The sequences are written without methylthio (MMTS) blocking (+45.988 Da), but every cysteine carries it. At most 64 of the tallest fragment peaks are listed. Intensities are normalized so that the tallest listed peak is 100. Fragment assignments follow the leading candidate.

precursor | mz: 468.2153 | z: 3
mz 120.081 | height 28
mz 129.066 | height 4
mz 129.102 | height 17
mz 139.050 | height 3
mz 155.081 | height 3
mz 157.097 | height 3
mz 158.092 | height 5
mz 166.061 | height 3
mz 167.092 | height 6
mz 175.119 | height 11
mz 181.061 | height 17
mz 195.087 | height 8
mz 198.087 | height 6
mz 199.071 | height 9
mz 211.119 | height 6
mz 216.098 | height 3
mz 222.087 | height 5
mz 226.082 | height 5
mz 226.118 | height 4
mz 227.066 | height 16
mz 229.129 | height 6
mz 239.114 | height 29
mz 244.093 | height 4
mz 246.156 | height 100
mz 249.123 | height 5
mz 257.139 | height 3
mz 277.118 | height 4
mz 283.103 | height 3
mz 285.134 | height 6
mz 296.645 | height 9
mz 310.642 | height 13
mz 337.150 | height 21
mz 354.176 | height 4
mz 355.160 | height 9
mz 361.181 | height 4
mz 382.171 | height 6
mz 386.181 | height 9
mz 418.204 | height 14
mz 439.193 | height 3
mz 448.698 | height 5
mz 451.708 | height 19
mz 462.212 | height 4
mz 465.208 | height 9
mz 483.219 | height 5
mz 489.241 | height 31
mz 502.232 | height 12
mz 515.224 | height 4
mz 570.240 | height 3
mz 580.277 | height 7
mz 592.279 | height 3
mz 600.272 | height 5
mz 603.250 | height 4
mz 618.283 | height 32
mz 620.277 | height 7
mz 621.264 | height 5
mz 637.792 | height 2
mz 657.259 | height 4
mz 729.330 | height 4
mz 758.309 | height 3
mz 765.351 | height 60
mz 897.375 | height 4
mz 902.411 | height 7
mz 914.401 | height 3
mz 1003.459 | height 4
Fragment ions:
120.08  F immonium
129.07  internal AG
129.10  internal GV-CO
157.10  internal GV
158.09  y1-NH3+
175.12  y1+
211.12  internal TH-CO
216.10  a2+
226.08  b2-H2O+
227.07  b2-NH3+
229.13  y2-NH3+
239.11  internal TH
244.09  b2+
246.16  y2+
249.12  internal FE-CO
257.14  internal HF-CO
277.12  internal FE
283.10  b3-H2O+
285.13  internal HF
310.64  b6-H2O++
361.18  y3+
382.17  b4-H2O+
386.18  internal THF
418.20  y4+
448.70  b8-H2O++
451.71  y8++
462.21  parent-H2O+++
483.22  b5-H2O+
489.24  y5+
502.23  y9++
515.22  internal THFE
570.24  b11-H2O++
580.28  y11++
600.27  y6-H2O+
618.28  y6+
620.28  b6-H2O+
621.26  b6-NH3+
637.79  y12++
765.35  y7+
897.38  b8-NH3+
902.41  y8+
914.40  b8+
1003.46  y9+
Likeliest peptide: QN(+0.98)GVTHFEAGDAR, 0.99
Mods: deamidation on N2 | Molecular formula: C58H87N19O22 | Calculated mass: 1401.6273 Da | Precursor error: -2.3 ppm | Share of listed intensity explained: 79% | Backbone bonds with an ion: 11 of 12 | Neutral mass: 1401.624 Da | Order not fixed by the main ion series: G3-V4

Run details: Organism of origin: Marchantia polymorpha. Proteins were subjected to digestion with trypsin. How were the spectra acquired? On Orbitrap Exploris 480, using HCD.